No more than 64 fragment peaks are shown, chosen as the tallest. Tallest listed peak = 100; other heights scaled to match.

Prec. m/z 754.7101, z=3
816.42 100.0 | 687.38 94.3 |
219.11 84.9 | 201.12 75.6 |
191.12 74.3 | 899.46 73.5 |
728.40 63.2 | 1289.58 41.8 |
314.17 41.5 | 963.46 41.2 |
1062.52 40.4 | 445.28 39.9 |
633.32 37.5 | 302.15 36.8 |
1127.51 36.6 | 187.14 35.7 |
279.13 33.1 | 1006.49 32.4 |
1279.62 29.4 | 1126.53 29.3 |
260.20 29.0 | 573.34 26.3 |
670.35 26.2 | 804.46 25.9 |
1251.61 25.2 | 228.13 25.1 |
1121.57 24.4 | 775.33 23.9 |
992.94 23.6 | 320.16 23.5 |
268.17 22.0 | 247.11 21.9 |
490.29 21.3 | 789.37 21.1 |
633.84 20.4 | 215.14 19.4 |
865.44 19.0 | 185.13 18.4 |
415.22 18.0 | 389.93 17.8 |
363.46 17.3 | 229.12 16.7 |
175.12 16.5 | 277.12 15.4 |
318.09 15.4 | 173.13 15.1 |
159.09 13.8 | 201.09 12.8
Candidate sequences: {"FATLAELVQYYM[+15.9949]ENQGQLK": 0.99}
Modified residues: oxidation on M12
Chemical formula: C102H156N24O32S
Monoisotopic mass: 2261.1038 Da
Precursor error: +2.1 ppm
Share of listed intensity explained: 64%
Bonds covered: 11 of 18
Organism: Mytilus edulis
Matched peaks:
816.42: y_7+
687.38: y_6+
219.11: b_2+
191.12: a_2+
899.46: y_8-CH4SO+
728.40: b_7-H2O+
1289.58: y_10+
314.17: int LAE
963.46: y_8+
1062.52: y_9-CH4SO+
445.28: y_4+
633.32: b_6+
302.15: b_3-H2O+
187.14: int TL-CO
1126.53: y_9+
260.20: y_2+
573.34: y_5+
670.35: y_6-NH3+
228.13: int VQ
320.16: b_3+
215.14: int TL
185.13: int LA
415.22: int TLAE
201.09: int AE

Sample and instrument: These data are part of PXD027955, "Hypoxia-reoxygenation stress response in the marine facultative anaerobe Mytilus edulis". The sample comes from Mytilus edulis. Sample conditions: material: digestive gland mitochondria; extract: phosphoprotein enrichment; treatment: normoxic control. Proteins were digested with trypsin. Note that the instrument was Q Exactive.